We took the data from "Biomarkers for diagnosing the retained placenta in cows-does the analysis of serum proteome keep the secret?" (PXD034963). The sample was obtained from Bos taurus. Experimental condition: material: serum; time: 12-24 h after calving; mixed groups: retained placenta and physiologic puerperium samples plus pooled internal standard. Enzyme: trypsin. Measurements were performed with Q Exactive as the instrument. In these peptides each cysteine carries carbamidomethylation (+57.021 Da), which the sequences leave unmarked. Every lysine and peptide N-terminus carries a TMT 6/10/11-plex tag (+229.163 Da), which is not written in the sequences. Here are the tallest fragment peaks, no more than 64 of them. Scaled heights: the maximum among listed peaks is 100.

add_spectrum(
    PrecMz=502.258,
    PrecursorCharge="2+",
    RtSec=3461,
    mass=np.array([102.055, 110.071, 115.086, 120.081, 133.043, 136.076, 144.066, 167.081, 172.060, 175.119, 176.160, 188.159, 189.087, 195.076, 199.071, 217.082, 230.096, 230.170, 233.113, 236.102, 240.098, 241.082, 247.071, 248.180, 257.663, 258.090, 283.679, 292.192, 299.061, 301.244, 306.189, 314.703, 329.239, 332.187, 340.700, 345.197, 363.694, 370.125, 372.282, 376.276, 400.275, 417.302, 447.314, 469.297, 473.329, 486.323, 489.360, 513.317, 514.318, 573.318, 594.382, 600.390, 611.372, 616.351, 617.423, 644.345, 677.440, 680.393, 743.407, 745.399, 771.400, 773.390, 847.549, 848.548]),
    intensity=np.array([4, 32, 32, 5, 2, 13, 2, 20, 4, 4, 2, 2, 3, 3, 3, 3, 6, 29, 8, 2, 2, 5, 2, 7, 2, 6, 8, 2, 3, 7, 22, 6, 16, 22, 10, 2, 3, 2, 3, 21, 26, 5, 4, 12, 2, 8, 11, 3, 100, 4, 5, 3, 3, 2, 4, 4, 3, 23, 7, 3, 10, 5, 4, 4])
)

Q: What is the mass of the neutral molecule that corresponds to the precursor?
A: 1002.501 Da, found by subtracting 1.00728 from the m/z and multiplying the difference by 2.

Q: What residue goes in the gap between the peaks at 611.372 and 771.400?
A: With a residue mass of 160.031, cysteine (C) with carbamidomethylation matches the gap of 160.028.

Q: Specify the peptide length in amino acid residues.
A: The peptide is 7 residues long.

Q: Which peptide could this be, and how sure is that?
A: VANPCVD (prob. 0.90)

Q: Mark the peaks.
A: b3 514.318, tag ion 230.170, b2 400.275, b1 329.239, b5 771.400, y2 233.113, a3 486.323, a1 301.244, a5 743.407, a2 372.282, b4 611.372, C(cam) immonium 133.043

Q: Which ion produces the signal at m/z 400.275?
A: Identity of m/z 400.275: b2 - the first 2 residues (VA), charge 1+.

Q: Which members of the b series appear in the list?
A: b1, b2, b3, b4 and b5.

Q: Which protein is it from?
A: Antithrombin-III (SERPINC1, P41361), residues 459 to 465.